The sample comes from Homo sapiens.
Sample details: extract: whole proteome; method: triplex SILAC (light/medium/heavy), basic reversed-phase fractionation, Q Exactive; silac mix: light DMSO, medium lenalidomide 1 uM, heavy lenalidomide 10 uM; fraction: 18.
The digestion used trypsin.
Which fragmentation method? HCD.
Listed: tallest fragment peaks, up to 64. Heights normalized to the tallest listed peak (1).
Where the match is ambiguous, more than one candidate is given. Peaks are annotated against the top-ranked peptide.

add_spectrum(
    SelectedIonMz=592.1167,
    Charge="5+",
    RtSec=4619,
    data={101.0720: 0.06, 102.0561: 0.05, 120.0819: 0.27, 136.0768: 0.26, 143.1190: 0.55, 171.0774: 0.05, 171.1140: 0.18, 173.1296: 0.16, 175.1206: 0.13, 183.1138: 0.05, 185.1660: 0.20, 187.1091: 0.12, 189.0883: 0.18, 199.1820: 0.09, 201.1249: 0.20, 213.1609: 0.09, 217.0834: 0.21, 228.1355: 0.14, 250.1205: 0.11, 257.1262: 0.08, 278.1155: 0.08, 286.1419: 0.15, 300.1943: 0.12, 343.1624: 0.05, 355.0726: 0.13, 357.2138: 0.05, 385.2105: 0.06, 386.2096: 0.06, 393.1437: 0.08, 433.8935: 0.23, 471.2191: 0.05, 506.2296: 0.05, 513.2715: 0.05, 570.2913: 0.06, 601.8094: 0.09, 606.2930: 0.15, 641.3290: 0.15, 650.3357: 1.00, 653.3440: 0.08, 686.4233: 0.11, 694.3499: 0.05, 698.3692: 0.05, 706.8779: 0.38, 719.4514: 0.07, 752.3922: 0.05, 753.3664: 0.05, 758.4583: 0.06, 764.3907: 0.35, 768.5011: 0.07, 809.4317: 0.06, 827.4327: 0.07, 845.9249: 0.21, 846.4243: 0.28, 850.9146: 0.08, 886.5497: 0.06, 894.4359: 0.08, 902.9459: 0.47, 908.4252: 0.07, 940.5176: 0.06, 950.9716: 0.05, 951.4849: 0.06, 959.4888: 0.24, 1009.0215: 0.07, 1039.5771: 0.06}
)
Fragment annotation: 101.0720 = imm Q; 102.0561 = imm E; 136.0768 = imm Y; 143.1190 = a2; 171.1140 = b2; 173.1296 = SL-CO internal; 175.1206 = y1; 183.1138 = SL-H2O internal; 185.1660 = LV-CO internal; 187.1091 = VS internal; 201.1249 = SL internal; 213.1609 = LV internal; 228.1355 = VQ internal; 250.1205 = NY-CO internal; 257.1262 = QQ internal; 278.1155 = NY internal; 286.1419 = b3; 300.1943 = VSL internal; 343.1624 = DVQ internal; 357.2138 = a4; 385.2105 = b4; 393.1437 = NYD internal; 433.8935 = y10 3+; 506.2296 = INYD internal; 513.2715 = b5; 601.8094 = y9 2+; 641.3290 = b6; 650.3357 = y10 2+; 698.3692 = y11-NH3 2+; 706.8779 = y11 2+; 764.3907 = y12 2+; 827.4327 = b8; 845.9249 = y13 2+; 846.4243 = y13 2+ 13C; 894.4359 = y14-NH3 2+; 902.9459 = y14 2+; 940.5176 = b9; 950.9716 = y15-NH3 2+; 959.4888 = y15 2+; 1009.0215 = y16 2+; 1039.5771 = b10
Sequence: GIDVQQVSLVINYDLPTNRENYIHR [almost certain, 99%]
Calculated monoisotopic mass: 2955.5203 Da; Precursor mass error: +9.1 ppm; Backbone bonds with an ion: 15 of 24; Order not fixed by the main ion series: G1-I2, V7-S8, T17-H24